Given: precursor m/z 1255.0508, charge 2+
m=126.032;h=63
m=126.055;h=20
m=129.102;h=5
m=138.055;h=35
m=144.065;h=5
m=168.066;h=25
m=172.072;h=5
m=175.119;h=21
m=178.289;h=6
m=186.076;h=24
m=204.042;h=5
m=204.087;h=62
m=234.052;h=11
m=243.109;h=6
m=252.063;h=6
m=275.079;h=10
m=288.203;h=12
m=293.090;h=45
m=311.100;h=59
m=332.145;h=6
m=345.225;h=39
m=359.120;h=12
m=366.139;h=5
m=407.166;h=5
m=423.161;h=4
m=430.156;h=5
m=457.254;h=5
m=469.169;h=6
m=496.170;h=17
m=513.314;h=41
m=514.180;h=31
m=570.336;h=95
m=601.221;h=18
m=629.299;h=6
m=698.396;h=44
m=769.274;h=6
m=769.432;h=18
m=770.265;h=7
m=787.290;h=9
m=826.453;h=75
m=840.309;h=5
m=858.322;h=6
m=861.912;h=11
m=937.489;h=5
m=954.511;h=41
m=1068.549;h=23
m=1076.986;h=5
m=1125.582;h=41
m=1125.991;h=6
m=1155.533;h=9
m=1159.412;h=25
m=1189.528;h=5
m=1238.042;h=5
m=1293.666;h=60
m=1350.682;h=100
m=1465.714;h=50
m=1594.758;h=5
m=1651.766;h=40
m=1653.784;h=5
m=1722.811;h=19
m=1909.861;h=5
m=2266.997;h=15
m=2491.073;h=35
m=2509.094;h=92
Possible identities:
- NGAN(+0.98)GADGEAGEDGPAGNQGAQGPAGLR	high
Modified residues: deamidation on N4 | Formula: C98H153N35O43 | Theoretical neutral mass: 2508.0861 Da | Precursor mass error: +0.4 ppm | Explained intensity: 64% | Backbone bonds with an ion: 20 of 27 | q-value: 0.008 | Measured neutral mass: 2508.087 Da | Residues the ladder does not order: N1-G2, N4-D7, G8-E9, P15-A16, P24-A25
Peak assignments:
m=126.032;h=63 [none]
m=126.055;h=20 [none]
m=129.102;h=5 [none]
m=138.055;h=35 [none]
m=144.065;h=5 [none]
m=168.066;h=25 [none]
m=172.072;h=5 [b(2)]
m=175.119;h=21 [y(1)]
m=178.289;h=6 [none]
m=186.076;h=24 [none]
m=204.042;h=5 [none]
m=204.087;h=62 [none]
m=234.052;h=11 [none]
m=243.109;h=6 [b(3)]
m=252.063;h=6 [none]
m=275.079;h=10 [none]
m=288.203;h=12 [y(2)]
m=293.090;h=45 [none]
m=311.100;h=59 [none]
m=332.145;h=6 [none]
m=345.225;h=39 [y(3)]
m=359.120;h=12 [int(N(+0.98)GAD)]
m=366.139;h=5 [none]
m=407.166;h=5 [none]
m=423.161;h=4 [none]
m=430.156;h=5 [none]
m=457.254;h=5 [none]
m=469.169;h=6 [b(6)-NH3]
m=496.170;h=17 [none]
m=513.314;h=41 [y(5)]
m=514.180;h=31 [none]
m=570.336;h=95 [y(6)]
m=601.221;h=18 [b(7)]
m=629.299;h=6 [none]
m=698.396;h=44 [y(7)]
m=769.274;h=6 [b(9)-H2O]
m=769.432;h=18 [y(8)]
m=770.265;h=7 [b(9)-NH3]
m=787.290;h=9 [b(9)]
m=826.453;h=75 [y(9)]
m=840.309;h=5 [b(10)-H2O]
m=858.322;h=6 [b(10)]
m=861.912;h=11 [y(19)^2]
m=937.489;h=5 [y(10)-NH3]
m=954.511;h=41 [y(10)]
m=1068.549;h=23 [y(11)]
m=1076.986;h=5 [none]
m=1125.582;h=41 [y(12)]
m=1125.991;h=6 [none]
m=1155.533;h=9 [none]
m=1159.412;h=25 [b(13)]
m=1189.528;h=5 [none]
m=1238.042;h=5 [none]
m=1293.666;h=60 [y(14)]
m=1350.682;h=100 [y(15)]
m=1465.714;h=50 [y(16)]
m=1594.758;h=5 [y(17)]
m=1651.766;h=40 [y(18)]
m=1653.784;h=5 [none]
m=1722.811;h=19 [y(19)]
m=1909.861;h=5 [none]
m=2266.997;h=15 [y(25)]
m=2491.073;h=35 [none]
m=2509.094;h=92 [prec]

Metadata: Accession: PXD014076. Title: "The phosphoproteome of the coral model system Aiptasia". Origin (species): Exaiptasia diaphana. Experimental condition: material: whole anemones; extract: TiO2 phosphopeptide enrichment after high pH fractionation. The peptides come from proteins digested with trypsin. The software merged each recognised isotope cluster into one peak at charge 1.